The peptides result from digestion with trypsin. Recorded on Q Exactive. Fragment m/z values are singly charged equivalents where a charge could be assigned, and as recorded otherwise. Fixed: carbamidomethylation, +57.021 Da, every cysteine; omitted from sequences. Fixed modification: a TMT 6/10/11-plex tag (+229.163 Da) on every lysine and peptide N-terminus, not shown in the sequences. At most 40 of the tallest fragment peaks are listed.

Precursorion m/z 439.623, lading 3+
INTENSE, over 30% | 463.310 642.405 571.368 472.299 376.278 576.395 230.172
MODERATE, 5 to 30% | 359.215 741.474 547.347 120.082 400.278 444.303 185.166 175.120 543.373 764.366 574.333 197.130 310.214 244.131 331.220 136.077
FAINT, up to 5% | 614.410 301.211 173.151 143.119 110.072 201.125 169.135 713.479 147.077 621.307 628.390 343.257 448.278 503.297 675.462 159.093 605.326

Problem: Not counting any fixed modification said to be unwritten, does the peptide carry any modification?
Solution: None.

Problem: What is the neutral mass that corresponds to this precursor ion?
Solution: 1315.847 Da; that is (m/z − 1.00728) times 3.

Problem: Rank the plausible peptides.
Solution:
1) ELVAVISK	99%

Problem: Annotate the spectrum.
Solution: 201.13 -> int. IS; 230.17 -> cleaved tag; 331.22 -> a1; 359.22 -> b1; 376.28 -> y1; 444.30 -> a2; 463.31 -> y2; 472.30 -> b2; 543.37 -> a3; 571.37 -> b3; 576.40 -> y3; 614.41 -> a4; 642.41 -> b4; 675.46 -> y4; 713.48 -> a5; 741.47 -> b5

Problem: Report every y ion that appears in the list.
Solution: y1, y2, y3 and y4.

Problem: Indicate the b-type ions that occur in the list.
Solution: b1, b2, b3, b4 and b5.